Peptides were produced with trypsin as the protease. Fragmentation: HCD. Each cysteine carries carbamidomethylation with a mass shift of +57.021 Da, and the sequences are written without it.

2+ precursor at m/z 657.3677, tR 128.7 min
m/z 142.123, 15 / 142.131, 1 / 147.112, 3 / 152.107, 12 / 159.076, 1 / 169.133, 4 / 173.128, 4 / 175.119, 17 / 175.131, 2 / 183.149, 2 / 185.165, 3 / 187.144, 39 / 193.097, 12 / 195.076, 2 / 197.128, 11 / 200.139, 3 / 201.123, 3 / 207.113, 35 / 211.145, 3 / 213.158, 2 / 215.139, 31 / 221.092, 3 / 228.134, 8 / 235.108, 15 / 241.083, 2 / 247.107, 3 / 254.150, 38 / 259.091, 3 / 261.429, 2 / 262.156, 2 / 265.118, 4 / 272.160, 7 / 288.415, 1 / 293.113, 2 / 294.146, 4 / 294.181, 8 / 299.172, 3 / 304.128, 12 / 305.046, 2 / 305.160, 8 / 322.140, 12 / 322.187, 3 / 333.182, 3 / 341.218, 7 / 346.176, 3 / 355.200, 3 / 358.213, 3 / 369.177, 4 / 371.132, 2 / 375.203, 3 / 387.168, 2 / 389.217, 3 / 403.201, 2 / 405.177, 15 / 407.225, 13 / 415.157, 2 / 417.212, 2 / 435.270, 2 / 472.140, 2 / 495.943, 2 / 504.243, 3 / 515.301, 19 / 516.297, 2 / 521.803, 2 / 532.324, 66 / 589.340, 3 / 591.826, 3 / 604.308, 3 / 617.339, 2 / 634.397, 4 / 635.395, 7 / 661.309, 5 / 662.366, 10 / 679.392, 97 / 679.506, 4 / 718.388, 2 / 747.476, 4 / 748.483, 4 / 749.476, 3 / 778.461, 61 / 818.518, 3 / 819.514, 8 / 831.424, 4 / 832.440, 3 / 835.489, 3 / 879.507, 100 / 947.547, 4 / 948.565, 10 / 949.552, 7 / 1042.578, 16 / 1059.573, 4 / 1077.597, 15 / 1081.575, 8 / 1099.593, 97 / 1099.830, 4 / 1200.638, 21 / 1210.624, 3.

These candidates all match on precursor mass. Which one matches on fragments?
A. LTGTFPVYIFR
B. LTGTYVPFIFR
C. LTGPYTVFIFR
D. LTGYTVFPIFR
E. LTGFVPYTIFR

D, sequence LTGYTVFPIFR.

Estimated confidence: 0.99
Matched peaks: {"internal TG": 159.076, "internal TV-CO": 173.128, "y1": 175.119, "internal PI-CO": 183.149, "a2": 187.144, "internal GY-CO": 193.097, "b2-H2O": 197.128, "internal TV": 201.123, "internal PI": 211.145, "b2": 215.139, "internal GY": 221.092, "internal YT-H2O": 247.107, "b3-H2O": 254.150, "internal YT": 265.118, "b3": 272.160, "internal TGY-H2O": 304.128, "y2-NH3": 305.160, "internal TGY": 322.140, "y2": 322.187, "internal FPI": 358.213, "b4-H2O": 417.212, "y3": 435.270, "y4-NH3": 515.301, "y4": 532.324, "y5-NH3": 662.366, "y5": 679.392, "y6": 778.461, "y7": 879.507, "y8": 1042.578, "y9-H2O": 1081.575, "y9": 1099.593, "y10": 1200.638}